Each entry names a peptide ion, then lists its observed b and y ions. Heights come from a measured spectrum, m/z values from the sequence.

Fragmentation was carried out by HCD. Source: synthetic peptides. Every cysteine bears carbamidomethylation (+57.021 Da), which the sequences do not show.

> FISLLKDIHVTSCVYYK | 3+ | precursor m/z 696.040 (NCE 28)
147.113	80	y1
261.160	250	b2
310.176	110	y2
348.192	90	b3
461.276	40	b4
473.239	80	y3
534.316	260	b9^2
572.308	20	y4
578.776	110	y9^2
583.850	70	b10^2
634.374	50	b11^2
635.318	350	y10^2
692.832	50	y11^2
732.339	20	y5
756.879	190	y12^2
813.421	180	y13^2
817.482	260	b7
819.371	100	y6
869.963	120	y14^2
888.971	30	b15^2
913.479	999	y15^2
920.418	410	y7
930.566	60	b8
970.021	50	y16^2
970.503	40	b16^2
1019.487	260	y8
1067.625	20	b9
1156.546	80	y9
1384.657	30	y11

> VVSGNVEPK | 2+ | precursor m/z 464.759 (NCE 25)
147.113	20	y1
199.144	340	b2
244.166	150	y2
286.176	20	b3
373.208	30	y3
415.224	30	y8^2
586.320	10	y5
643.341	60	y6
685.352	20	b7
730.373	999	y7
829.441	80	y8

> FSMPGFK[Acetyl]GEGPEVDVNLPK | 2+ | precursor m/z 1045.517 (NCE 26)
235.108	10	b2
244.166	120	y2
357.250	20	y3
471.293	30	y4
570.361	30	y5
667.291	10	b6
685.388	30	y6
785.909	10	y14^2
837.396	40	b7
862.946	999	y16^2
928.467	140	y17^2
1010.552	40	y9
1023.460	20	b9
1067.573	100	y10
1080.482	10	b10
1196.616	30	y11
1253.637	190	y12
1423.743	60	y13
1570.811	10	y14
1724.885	30	y16